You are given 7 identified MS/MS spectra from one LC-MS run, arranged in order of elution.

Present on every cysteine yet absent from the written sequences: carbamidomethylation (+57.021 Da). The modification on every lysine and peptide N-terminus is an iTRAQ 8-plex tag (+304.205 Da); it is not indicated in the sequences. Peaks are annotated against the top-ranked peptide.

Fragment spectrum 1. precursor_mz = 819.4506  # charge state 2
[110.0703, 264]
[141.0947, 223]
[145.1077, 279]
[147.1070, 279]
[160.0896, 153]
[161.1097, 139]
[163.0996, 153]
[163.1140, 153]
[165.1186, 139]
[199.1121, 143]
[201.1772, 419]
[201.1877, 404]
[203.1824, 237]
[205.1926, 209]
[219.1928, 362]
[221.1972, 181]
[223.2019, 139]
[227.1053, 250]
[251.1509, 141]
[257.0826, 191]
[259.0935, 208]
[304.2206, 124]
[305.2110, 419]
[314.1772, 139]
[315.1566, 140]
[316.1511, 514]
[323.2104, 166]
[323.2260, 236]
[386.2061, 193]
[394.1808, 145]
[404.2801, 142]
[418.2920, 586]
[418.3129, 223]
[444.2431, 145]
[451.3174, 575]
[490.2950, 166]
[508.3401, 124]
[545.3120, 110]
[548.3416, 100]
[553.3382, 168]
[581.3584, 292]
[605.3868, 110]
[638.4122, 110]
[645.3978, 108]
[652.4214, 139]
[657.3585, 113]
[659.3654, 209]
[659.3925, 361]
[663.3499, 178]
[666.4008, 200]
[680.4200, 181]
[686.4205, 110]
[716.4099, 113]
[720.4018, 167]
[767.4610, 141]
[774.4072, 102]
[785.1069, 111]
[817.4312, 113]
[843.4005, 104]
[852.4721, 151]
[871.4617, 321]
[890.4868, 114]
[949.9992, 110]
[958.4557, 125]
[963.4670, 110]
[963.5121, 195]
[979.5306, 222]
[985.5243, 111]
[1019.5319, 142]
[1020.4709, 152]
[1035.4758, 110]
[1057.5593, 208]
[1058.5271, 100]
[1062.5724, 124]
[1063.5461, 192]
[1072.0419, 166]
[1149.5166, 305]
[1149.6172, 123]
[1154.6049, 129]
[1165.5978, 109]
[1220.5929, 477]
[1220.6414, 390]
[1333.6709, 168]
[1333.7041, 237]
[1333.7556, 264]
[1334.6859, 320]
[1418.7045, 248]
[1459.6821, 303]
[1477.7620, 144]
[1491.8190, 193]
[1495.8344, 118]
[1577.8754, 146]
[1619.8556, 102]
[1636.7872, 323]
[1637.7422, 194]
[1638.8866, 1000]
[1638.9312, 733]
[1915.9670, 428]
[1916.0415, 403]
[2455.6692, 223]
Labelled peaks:
mz,ion
659.39,y6
774.41,y7
871.46,y8
1057.56,y10
1220.64,y11
418.29,b1
581.36,b2
680.42,b3
767.46,b4
979.53,b6
314.18,y3-NH3
652.42,a3
305.21,intact tag
Putative peptide: LYVSPDQVTVGR [90%]
Molecular formula: C66[13C]7H120N19[15N]O22
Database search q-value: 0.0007

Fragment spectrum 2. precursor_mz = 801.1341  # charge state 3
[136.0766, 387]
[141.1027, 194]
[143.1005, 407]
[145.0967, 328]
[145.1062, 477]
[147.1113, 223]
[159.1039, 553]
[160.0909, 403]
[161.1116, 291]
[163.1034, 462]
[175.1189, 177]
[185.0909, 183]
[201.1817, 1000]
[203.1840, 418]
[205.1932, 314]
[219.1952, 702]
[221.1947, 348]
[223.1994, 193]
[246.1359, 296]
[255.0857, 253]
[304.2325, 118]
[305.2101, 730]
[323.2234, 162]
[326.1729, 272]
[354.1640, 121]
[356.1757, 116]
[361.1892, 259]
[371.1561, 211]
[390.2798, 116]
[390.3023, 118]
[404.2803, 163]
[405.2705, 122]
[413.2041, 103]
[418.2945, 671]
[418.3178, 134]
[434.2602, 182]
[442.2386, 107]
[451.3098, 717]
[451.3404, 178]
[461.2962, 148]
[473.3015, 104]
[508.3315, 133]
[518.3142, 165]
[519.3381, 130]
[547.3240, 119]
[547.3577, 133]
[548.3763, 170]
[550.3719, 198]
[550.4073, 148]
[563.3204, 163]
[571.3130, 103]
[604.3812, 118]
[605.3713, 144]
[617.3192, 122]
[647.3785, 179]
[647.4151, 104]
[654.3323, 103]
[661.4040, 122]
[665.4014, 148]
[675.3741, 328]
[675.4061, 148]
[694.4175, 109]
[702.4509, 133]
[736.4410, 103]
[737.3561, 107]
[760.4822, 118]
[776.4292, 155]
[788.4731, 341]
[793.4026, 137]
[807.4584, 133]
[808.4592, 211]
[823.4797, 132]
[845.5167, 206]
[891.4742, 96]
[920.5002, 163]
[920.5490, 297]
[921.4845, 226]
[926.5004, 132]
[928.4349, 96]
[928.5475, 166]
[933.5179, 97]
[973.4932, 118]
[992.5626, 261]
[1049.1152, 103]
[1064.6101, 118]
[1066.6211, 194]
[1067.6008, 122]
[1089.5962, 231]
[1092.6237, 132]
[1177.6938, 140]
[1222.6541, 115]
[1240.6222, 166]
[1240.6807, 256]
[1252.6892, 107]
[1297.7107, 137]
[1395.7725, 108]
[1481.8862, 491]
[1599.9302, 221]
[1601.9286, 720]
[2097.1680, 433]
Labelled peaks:
mz,ion
451.31,y1
665.40,y3
736.44,y4
823.48,y5
920.55,y6
807.46,y10(2+)
418.29,b1
675.41,b4
788.47,b5
845.52,b6
992.56,b7
1481.89,b9
647.42,y3-H2O
390.30,a1
519.34,a2
760.48,a5
305.21,intact tag
Putative peptide: IEGAIGFGKPSADVK [99%]
Molecular formula: C88[13C]21H181N26[15N]3O30
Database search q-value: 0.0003

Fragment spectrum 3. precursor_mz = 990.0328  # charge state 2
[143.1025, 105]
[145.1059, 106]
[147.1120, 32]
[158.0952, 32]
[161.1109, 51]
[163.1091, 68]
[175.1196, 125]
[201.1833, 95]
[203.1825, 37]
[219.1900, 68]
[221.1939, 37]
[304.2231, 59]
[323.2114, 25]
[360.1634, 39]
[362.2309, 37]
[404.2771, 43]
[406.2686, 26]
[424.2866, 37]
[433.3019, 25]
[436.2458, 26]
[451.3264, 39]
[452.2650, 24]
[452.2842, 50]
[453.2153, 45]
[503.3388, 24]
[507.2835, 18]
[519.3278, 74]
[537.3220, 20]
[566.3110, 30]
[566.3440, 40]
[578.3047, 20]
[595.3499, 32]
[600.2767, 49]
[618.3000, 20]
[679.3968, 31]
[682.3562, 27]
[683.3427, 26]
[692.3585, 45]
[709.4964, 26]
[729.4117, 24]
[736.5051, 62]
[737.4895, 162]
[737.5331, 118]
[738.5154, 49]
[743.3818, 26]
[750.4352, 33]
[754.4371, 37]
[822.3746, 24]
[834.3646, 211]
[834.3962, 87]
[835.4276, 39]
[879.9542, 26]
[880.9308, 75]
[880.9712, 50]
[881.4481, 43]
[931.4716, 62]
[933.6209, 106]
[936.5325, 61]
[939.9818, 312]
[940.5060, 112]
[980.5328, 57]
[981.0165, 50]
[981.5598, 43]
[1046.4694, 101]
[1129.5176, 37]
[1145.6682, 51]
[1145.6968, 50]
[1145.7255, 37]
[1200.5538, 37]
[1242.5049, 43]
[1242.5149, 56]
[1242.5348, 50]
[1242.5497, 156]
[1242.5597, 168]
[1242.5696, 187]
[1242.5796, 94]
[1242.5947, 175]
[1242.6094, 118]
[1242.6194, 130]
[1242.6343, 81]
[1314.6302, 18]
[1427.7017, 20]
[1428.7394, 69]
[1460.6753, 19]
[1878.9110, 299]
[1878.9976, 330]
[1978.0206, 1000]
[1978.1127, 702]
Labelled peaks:
mz,ion
175.12,y1
453.22,y3
600.28,y4
834.36,y6
1046.47,y8
1242.58,y10
933.62,b3
1145.73,b5
158.10,y1-NH3
Putative peptide: KPVPDFSFYDR [90%]
Molecular formula: C79[13C]14H139N21[15N]2O24
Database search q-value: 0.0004

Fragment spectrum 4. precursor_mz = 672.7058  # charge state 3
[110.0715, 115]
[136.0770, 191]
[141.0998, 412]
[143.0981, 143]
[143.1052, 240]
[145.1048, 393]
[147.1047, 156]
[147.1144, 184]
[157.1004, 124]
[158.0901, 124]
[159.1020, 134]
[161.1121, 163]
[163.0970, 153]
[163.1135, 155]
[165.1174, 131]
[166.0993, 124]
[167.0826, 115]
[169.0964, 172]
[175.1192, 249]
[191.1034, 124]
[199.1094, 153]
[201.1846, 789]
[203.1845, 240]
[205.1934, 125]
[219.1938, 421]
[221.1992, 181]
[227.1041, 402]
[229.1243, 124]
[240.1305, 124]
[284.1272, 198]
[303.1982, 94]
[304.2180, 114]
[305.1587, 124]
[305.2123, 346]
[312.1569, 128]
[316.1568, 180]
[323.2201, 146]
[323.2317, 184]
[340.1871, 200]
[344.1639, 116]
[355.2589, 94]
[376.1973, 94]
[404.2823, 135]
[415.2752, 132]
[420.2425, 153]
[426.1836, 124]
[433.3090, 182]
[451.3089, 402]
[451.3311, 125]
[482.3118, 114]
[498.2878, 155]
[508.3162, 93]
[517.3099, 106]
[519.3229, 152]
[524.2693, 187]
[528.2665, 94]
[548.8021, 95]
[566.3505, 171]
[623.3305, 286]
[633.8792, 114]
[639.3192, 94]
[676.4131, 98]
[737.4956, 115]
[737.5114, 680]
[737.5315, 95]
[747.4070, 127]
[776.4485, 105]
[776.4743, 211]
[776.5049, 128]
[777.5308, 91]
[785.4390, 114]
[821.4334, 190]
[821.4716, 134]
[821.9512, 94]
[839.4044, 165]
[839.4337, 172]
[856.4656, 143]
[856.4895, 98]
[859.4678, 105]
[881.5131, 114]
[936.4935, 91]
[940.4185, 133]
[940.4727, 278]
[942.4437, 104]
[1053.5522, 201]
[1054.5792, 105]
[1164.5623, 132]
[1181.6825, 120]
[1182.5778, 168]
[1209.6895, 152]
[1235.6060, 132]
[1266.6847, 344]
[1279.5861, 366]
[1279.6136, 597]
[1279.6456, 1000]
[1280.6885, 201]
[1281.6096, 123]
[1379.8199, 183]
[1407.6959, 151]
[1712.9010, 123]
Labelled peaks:
mz,ion
175.12,y1
524.27,y4
623.33,y5
839.40,y7
940.47,y8
1053.55,y9
1182.58,y10
1279.65,y11
737.51,b1
482.31,b3(2+)
158.09,y1-NH3
305.16,y2-NH3
376.20,y3-NH3
1164.56,y10-H2O
340.19,PEL internal
528.27,PELTS internal
305.21,intact tag
Putative peptide: KPELTSEVMAFR [99%]
Molecular formula: C76[13C]14H150N22[15N]2O25S
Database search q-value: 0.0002

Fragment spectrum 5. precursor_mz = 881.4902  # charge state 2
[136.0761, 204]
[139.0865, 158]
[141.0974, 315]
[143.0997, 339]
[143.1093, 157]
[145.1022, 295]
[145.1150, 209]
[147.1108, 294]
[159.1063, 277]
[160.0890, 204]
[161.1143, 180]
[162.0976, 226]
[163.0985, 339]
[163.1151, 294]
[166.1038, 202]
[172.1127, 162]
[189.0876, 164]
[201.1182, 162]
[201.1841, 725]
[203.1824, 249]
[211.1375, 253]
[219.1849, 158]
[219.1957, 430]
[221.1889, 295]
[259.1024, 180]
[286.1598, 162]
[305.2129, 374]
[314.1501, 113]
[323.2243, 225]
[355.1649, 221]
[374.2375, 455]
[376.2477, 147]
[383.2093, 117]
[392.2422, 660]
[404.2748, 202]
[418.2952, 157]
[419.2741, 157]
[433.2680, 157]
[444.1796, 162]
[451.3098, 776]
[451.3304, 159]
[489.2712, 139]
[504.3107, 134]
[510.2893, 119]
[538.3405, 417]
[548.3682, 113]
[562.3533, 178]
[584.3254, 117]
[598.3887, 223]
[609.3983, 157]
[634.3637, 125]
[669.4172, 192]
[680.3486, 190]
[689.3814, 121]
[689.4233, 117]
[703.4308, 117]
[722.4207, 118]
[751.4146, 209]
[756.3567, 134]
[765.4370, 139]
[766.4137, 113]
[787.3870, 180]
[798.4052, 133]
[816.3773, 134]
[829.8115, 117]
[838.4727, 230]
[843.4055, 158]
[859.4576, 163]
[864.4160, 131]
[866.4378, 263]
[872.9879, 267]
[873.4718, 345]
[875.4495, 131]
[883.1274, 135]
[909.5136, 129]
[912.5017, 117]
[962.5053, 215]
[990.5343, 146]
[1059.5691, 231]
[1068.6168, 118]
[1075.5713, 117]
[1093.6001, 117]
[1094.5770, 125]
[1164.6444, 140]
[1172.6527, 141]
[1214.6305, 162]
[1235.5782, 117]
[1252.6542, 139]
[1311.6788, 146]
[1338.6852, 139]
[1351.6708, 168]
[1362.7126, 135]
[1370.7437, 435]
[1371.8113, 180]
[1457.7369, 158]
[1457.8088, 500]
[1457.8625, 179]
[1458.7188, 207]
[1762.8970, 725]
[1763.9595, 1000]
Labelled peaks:
mz,ion
451.31,y1
598.39,y2
669.42,y3
912.50,y5
1059.57,y6
1172.65,y7
1370.74,y9
392.24,b1
703.43,b4
1311.68,b9
1075.57,b7-H2O
562.35,a3
872.99,p-NH3(2+)
305.21,intact tag
Putative peptide: SPTLFNEAFK [99%]
Molecular formula: C68[13C]14H128N18[15N]2O22
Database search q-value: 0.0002

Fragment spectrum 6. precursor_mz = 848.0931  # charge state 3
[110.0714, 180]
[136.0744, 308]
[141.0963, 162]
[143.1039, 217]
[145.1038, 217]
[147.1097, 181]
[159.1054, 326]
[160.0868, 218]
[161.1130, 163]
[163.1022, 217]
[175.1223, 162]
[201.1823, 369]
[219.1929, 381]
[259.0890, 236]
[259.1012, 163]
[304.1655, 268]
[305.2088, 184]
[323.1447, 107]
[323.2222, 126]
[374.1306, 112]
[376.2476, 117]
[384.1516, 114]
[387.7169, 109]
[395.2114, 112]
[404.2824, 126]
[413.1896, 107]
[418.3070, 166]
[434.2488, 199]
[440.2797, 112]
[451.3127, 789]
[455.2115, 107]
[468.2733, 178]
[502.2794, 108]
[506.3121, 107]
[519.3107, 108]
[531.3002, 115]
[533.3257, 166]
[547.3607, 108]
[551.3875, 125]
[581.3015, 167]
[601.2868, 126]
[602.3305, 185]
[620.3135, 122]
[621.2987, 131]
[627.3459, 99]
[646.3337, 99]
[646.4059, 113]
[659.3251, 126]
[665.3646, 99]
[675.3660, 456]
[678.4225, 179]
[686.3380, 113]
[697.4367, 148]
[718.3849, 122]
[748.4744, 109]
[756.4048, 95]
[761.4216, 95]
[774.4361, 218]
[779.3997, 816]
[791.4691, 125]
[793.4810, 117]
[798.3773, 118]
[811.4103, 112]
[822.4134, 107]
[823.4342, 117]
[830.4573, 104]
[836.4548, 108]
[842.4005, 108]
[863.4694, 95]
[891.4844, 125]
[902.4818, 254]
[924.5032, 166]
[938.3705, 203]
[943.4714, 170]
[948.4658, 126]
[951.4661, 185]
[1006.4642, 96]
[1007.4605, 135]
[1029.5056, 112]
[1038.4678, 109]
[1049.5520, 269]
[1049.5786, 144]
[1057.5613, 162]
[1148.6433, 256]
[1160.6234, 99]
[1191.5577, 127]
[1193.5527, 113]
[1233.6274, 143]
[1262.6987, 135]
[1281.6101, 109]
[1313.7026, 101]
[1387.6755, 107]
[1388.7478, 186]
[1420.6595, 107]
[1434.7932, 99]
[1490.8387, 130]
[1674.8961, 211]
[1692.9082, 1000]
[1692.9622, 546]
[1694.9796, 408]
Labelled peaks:
mz,ion
175.12,y1
581.30,y5
779.40,y7
951.47,y9
1038.47,y10
376.25,b1
675.37,b5
774.44,b6
902.48,b7
1049.58,b8
1148.64,b9
305.21,intact tag
Putative peptide: AGGANVQFVIENSGDPTTGTFR [99%]
Molecular formula: C103[13C]7H172N31[15N]O37
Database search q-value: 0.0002

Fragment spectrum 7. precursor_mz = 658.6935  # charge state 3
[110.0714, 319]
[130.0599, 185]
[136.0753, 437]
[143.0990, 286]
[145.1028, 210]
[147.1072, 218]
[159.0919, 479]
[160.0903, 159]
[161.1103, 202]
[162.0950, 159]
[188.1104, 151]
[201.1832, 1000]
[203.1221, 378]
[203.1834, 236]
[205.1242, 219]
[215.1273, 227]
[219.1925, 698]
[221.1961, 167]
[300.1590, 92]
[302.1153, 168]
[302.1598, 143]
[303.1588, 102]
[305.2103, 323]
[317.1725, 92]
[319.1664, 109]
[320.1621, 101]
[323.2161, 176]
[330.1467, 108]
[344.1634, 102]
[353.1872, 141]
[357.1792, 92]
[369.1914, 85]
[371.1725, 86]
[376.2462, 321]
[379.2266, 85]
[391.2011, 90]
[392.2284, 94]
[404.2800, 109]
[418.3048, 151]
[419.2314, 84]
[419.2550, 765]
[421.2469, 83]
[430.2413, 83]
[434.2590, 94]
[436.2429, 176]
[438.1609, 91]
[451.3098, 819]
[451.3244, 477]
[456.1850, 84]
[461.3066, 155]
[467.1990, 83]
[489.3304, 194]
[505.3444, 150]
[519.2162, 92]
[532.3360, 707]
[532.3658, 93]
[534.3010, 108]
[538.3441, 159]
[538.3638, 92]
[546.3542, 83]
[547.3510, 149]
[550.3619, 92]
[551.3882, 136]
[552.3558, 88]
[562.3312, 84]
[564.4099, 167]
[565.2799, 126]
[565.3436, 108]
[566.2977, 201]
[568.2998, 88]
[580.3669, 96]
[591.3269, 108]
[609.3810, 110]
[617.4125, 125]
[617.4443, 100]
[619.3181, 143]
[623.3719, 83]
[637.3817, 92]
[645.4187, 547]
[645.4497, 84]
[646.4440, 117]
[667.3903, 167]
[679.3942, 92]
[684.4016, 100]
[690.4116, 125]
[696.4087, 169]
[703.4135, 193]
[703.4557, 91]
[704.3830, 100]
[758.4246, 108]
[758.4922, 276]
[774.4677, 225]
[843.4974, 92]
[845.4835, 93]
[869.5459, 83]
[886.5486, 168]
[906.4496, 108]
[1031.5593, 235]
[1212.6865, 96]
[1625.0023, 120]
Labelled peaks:
mz,ion
451.32,y1
538.34,y2
667.39,y3
376.25,b1
489.33,b2
703.41,b4
774.47,b5
845.48,b6
1031.56,b8
136.08,immonium Y
305.21,intact tag
Putative peptide: ALVDAAADYLESK [90%]
Molecular formula: C74[13C]14H144N20[15N]2O28
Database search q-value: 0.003

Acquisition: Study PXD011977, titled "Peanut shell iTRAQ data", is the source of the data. Sample: Arachis hypogaea. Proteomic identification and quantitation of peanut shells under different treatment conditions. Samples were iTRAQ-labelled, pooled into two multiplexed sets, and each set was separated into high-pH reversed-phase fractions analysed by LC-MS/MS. Experimental condition: run type: fraction series; material: shell; extract: high-pH reversed-phase peptide fraction; itraq channels: mixed treatment conditions. The peptides result from digestion with trypsin. The instrument in this experiment was TripleTOF 5600.